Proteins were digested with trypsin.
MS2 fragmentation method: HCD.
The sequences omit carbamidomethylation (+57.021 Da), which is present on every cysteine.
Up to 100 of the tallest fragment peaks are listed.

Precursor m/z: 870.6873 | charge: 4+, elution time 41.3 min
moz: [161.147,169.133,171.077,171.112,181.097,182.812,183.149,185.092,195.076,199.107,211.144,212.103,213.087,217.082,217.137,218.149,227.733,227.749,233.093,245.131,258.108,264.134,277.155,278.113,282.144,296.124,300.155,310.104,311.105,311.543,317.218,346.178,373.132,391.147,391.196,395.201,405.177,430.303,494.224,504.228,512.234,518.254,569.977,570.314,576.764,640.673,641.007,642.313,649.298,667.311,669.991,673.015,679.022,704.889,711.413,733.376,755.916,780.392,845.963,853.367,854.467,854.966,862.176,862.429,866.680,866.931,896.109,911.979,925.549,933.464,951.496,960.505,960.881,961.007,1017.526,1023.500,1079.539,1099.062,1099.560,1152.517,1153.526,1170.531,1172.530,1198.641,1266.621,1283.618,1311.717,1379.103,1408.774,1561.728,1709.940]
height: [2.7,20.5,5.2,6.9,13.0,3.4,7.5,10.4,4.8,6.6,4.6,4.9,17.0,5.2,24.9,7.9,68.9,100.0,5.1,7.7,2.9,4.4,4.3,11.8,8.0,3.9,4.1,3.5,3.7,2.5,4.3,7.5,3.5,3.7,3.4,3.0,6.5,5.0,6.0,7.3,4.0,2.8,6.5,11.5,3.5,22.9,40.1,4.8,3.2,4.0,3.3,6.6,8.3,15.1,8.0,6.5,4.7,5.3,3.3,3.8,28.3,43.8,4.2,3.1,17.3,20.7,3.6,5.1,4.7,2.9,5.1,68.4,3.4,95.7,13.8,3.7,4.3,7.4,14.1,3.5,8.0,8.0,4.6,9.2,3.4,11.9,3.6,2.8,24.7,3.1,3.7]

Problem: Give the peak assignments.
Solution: 218.149: y2, 317.218: y3, 430.303: y4, 711.413: y7, 925.549: y9, 1198.641: y12, 1311.717: y13, 1408.774: y14, 704.889: y14(2+), 854.467: y17(2+), 569.977: y17(3+), 911.979: y18(2+), 960.505: y19(2+), 640.673: y19(3+), 1017.526: y20(2+), 1099.062: y21(2+), 245.131: b2, 346.178: b3, 667.311: b6, 780.392: b7, 1170.531: b11, 1283.618: b12, 951.496: y19-H2O(2+), 649.298: b6-H2O, 1152.517: b11-H2O, 217.137: a2, 282.144: internal PTT-H2O, 300.155: internal PTT, 391.147: internal SSSE, 391.196: internal IYN, 395.201: internal LGSH, 512.234: internal PDPTT, 570.314: y17(3+) M+1, 641.007: y19(3+) M+1, 854.966: y17(2+) M+1, 961.007: y19(2+) M+1, 1099.560: y21(2+) M+1

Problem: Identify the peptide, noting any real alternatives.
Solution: IMTSSFLSSSEIYNPDPTTPLGSETLGSHLVAK
P(correct): 0.99

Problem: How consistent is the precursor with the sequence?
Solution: The m/z should be 870.6867 in theory, so the error is +0.7 ppm.

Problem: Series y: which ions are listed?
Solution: y2, y3, y4, y7, y9, y12, y13, y14, y17, y18, y19, y20 and y21.